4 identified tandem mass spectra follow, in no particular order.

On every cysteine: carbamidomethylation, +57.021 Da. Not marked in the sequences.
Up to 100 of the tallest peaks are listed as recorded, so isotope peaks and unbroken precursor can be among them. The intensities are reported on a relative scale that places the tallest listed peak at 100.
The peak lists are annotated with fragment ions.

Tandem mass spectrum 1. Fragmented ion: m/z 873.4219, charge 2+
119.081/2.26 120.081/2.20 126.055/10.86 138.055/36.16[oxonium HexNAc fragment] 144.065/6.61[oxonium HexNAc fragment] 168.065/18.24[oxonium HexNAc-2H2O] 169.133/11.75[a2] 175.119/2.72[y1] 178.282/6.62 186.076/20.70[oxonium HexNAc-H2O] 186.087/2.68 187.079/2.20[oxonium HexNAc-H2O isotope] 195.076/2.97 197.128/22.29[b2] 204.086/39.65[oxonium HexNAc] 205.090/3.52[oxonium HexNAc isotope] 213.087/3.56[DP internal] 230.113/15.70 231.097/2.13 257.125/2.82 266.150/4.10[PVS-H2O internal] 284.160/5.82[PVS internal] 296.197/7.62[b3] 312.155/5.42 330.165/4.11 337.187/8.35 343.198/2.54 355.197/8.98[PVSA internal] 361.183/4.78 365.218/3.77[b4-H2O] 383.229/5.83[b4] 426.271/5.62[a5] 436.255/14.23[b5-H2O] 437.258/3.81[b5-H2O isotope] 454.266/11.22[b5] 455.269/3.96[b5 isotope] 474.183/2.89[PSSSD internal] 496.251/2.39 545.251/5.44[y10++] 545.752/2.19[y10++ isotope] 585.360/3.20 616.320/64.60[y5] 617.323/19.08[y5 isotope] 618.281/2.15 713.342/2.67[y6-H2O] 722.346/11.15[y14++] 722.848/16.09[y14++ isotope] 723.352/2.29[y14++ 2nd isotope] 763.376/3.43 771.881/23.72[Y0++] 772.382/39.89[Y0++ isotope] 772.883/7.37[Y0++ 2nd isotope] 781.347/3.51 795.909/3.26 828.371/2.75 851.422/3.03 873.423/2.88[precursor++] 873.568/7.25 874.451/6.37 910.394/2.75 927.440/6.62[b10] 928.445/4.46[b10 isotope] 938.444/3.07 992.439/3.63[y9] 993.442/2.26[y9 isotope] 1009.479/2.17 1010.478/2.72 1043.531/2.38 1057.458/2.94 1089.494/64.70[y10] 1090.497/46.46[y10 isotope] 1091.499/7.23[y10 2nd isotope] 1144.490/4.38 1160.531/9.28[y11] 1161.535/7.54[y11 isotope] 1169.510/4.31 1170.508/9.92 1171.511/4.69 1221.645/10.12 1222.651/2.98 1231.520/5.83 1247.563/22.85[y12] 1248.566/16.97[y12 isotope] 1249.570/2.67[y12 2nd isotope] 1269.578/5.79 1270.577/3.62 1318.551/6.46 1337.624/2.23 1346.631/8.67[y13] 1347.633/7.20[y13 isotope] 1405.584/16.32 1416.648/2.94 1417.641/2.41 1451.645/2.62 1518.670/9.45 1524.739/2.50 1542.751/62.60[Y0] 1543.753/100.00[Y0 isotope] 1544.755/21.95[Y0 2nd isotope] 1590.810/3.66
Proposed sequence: VPVSAPSSSDPWTGR with O-linked sugar of composition HexNAc1 (+203.079 Da); the site is not settled, probability 90%
Measured neutral mass: 1744.829 Da

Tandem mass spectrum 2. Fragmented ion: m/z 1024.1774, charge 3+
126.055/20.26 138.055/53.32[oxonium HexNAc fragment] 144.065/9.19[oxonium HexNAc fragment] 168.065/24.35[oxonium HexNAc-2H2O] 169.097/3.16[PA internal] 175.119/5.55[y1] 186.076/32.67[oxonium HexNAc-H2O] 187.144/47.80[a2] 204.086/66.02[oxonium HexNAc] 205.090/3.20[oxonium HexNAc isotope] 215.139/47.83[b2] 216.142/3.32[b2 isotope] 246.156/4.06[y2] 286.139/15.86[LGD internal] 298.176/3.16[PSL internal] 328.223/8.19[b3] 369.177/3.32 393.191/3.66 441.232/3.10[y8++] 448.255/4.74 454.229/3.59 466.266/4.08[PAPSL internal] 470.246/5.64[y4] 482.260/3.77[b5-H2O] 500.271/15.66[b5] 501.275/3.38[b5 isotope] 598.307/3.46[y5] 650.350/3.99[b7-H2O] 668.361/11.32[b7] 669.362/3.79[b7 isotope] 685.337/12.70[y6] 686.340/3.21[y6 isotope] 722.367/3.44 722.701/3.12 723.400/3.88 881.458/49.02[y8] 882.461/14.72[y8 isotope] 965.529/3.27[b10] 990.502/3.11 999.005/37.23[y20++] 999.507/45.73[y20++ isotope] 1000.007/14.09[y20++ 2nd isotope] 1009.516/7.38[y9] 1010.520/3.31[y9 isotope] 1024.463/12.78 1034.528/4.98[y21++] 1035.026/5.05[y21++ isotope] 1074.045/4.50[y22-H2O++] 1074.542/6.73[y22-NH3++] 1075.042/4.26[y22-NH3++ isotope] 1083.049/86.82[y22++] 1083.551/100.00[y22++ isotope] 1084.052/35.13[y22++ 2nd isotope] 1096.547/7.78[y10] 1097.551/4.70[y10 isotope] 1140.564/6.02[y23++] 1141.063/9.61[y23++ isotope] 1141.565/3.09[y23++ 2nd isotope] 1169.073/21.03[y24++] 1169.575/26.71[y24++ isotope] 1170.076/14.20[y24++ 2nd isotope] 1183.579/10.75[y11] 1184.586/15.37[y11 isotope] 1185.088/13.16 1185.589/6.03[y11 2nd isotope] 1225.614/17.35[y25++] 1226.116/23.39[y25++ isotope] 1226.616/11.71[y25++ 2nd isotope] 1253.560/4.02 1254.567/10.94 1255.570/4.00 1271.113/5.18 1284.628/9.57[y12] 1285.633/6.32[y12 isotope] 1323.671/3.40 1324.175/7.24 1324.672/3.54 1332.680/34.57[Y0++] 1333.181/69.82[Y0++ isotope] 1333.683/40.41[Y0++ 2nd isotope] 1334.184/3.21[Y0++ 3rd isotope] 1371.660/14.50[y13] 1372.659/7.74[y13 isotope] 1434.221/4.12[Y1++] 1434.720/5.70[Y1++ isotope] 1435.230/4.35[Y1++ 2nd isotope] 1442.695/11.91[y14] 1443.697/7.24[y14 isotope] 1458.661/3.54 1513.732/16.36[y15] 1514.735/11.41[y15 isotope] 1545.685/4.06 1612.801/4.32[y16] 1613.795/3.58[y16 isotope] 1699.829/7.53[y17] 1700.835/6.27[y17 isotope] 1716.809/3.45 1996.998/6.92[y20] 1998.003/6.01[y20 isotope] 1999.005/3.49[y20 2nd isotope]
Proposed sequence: TLLGDPAPSLSVAASTSSQPVSQSHAR with O-linked sugar of composition HexNAc2 (+406.159 Da) (unlocalised), probability 90%
Measured neutral mass: 3069.510 Da

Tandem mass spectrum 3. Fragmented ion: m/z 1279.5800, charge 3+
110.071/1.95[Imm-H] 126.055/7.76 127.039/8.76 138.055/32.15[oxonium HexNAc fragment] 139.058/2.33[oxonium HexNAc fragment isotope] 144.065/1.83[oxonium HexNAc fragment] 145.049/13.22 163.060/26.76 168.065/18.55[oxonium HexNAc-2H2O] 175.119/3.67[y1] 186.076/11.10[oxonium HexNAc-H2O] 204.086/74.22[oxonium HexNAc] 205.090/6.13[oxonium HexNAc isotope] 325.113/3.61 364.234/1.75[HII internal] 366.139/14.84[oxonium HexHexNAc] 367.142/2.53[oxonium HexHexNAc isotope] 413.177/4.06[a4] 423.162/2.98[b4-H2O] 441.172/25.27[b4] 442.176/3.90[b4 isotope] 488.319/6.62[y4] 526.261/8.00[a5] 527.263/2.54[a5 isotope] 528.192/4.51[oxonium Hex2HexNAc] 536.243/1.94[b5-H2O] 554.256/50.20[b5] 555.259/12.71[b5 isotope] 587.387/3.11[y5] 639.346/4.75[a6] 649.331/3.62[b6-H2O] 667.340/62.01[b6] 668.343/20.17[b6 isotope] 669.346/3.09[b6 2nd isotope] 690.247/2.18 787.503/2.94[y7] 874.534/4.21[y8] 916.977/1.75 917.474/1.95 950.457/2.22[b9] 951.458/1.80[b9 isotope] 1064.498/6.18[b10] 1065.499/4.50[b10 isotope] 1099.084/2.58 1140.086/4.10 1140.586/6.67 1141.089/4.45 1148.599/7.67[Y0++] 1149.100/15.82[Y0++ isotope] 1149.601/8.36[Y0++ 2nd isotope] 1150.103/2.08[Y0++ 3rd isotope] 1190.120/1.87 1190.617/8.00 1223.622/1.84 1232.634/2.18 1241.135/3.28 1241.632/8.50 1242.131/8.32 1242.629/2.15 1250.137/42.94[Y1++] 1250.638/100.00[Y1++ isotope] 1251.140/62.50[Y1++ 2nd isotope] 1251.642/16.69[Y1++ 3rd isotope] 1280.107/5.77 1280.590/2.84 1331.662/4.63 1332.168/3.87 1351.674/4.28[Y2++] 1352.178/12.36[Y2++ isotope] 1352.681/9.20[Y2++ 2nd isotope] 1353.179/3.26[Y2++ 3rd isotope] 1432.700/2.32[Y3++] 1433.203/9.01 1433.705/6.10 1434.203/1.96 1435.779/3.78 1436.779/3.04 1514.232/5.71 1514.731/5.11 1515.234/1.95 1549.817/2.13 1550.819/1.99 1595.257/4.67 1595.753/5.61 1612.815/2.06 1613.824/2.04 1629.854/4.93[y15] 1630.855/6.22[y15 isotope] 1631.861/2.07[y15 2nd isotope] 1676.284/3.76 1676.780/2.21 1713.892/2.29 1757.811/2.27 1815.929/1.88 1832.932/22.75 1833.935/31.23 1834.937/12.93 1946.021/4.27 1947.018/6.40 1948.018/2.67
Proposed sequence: DSTHIIPGENPFN[Glycan:HexNAc2Hex7]SSLVSLIR, probability 90%
Modified residues: an N-glycan of composition HexNAc2Hex7 on N13
Formula: C159H258N30O78
Error: +1.0 ppm
Explained intensity: 71%
Bond coverage: 10 of 20
Measured neutral mass: 3835.718 Da

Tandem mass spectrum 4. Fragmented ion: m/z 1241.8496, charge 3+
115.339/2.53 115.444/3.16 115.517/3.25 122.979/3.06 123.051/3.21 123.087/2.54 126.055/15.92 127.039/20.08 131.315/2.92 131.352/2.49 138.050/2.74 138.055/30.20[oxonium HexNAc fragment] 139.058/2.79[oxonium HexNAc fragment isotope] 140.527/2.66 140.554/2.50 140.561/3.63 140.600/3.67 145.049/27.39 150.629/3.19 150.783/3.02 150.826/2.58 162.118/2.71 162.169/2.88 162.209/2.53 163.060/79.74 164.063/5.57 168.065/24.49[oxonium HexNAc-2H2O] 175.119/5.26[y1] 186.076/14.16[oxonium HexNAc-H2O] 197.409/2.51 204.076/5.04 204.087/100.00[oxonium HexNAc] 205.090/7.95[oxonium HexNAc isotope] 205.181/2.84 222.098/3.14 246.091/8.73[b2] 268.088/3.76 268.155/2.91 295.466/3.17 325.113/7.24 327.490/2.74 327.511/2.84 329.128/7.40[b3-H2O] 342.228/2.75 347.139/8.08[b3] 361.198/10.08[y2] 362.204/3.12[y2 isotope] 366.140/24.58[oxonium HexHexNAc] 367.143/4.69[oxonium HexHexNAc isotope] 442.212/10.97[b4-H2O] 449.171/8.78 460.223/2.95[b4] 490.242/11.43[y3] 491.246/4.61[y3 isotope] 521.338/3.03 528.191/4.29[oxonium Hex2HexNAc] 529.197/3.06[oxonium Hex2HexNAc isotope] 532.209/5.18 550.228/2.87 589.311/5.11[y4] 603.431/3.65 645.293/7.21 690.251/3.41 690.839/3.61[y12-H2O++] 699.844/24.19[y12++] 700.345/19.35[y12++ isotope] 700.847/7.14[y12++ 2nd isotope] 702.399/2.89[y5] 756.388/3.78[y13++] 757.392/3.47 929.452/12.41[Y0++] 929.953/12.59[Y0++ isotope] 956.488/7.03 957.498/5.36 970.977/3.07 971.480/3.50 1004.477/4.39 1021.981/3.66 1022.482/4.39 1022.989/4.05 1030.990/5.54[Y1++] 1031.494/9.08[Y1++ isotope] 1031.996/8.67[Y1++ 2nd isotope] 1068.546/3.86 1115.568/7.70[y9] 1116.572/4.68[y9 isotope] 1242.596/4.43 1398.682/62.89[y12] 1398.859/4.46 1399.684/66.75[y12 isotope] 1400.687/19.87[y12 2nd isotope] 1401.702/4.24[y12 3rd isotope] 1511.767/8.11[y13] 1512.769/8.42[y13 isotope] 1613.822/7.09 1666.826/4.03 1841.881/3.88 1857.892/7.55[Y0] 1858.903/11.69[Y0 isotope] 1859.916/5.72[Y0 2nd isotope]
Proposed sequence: N[Glycan:HexNAc2Hex9]MTLPGENGQNLVEWR selected as M+1, probability 90%
Modified residues: an N-glycan of composition HexNAc2Hex9 on N1
Formula: C149H240N26O81S
Explained intensity: 64%
Bond coverage: 9 of 15
Measured neutral mass: 3722.527 Da (M+1 peak)

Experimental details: Species of origin: Homo sapiens. The study asks how the lysosomal protein TMEM55B coordinates cellular responses to oxidative stress. GFP-tagged TMEM55B (wild type or the PPXY-motif mutant P66A) was immunoprecipitated from U2OS cells treated with or without sodium arsenite, and the interactors and ubiquitination sites of TMEM55B were identified by mass spectrometry. The sample: strain: U2OS; material: cells; genotype: overexpression of TMEM55B-GFP; extract: GFP immunoprecipitation, gel bands. Digestion: trypsin. Mass spectrometer Orbitrap Fusion Lumos, fragmentation HCD.